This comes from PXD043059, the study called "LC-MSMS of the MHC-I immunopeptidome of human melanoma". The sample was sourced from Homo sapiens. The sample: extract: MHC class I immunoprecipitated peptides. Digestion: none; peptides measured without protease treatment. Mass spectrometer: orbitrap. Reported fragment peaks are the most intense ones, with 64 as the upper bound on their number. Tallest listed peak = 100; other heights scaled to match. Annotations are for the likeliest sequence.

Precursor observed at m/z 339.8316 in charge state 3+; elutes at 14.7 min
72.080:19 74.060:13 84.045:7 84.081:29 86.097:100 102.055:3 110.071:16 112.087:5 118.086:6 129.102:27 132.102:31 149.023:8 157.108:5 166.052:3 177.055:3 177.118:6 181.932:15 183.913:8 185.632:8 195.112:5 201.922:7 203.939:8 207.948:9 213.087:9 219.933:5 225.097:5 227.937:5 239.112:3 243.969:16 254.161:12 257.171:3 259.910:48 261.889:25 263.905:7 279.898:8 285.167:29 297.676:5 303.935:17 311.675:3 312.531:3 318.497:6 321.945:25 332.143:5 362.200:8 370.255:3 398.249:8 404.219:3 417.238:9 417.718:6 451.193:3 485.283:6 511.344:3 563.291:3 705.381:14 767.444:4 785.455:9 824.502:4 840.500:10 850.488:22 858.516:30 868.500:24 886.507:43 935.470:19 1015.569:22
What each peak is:
- 166.052: y1
- 285.167: b2
- 398.249: b3
- 485.283: b4
- 311.675: b5^2
- 362.200: b6^2
- 332.143: y3-CH4SO
- 705.381: b6-H2O
- 417.718: b7-H2O^2
- 257.171: a2
- 370.255: a3
- 318.497: parent-CH4SO^3
- 74.060: immonium T
- 84.045: immonium E-H2O
- 86.097: immonium L/I
- 102.055: immonium E
- 110.071: immonium H
- 112.087: immonium R-NH3
Shortlist:
  RQISHTEM[Oxidation]	0.99
Mods: oxidation on M8
Precursor error: +2.0 ppm
Share of listed intensity explained: 29%
Cleavages seen: 6 of 7
Protein match: DNA damage-binding protein 1 (DDB1, Q16531)
Stretches of unproven order: R1-Q2